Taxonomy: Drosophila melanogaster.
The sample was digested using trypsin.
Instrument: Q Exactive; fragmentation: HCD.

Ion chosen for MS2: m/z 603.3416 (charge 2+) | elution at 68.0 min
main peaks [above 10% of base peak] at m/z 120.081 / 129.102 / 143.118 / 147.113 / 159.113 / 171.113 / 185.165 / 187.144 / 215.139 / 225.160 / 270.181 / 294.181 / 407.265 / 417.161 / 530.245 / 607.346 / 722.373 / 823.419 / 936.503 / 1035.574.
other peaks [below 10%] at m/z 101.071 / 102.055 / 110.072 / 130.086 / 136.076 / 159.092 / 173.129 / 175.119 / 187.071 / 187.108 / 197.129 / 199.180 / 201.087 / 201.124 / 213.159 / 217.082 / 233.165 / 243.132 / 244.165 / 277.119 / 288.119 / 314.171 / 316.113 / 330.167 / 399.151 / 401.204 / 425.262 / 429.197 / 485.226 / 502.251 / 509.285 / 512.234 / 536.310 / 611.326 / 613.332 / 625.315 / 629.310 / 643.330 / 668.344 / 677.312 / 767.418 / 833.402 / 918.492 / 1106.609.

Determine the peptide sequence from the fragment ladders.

Precursor neutral mass is 1204.669 Da (m/z 603.3416, charge state 2+).

y ions, from the C-terminus, starting at water plus a proton (19.018):
y1 147.113: +128.095 = K
y2 294.181: +147.068 = F
y3 407.265: +113.084 = L/I
y4 536.310: +129.045 = E
y5 607.346: +71.036 = A
y6 722.373: +115.027 = D
y7 823.419: +101.046 = T
y8 936.503: +113.084 = L/I
y9 1035.574: +99.071 = V
y10 1106.609: +71.035 = A
Gap from the last y ion to MH+: 99.07 = V

Reading the b ions from the N-terminus, with a proton (1.007) as the start:
b2 171.113: +170.106 = tentatively A + V, or G + L/I, order unknown
b3 270.181: +99.068 = V

The matched sequence, VAVLTDAELFK, has a theoretical mass of 1204.670 Da. These steps cannot tell L from I.

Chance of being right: 99%
Marked peaks: 147.113 (y1), 294.181 (y2), 407.265 (y3), 536.310 (y4), 607.346 (y5), 722.373 (y6), 823.419 (y7), 936.503 (y8), 1035.574 (y9), 1106.609 (y10), 171.113 (b2), 270.181 (b3), 129.102 (y1-H2O), 130.086 (y1-NH3), 918.492 (y8-H2O), 509.285 (y9-H2O^2+), 143.118 (a2), 185.165 (internal VL-CO), 187.071 (internal DA), 187.144 (internal LT-CO), 197.129 (internal LT-H2O), 201.087 (internal AE), 213.159 (internal VL), 215.139 (internal LT), 217.082 (internal TD), 243.132 (internal EL), 288.119 (internal TDA), 314.171 (internal AEL), 316.113 (internal DAE), 330.167 (internal LTD), 401.204 (internal LTDA), 417.161 (internal TDAE), 429.197 (internal DAEL), 102.055 (imm. E), 120.081 (imm. F)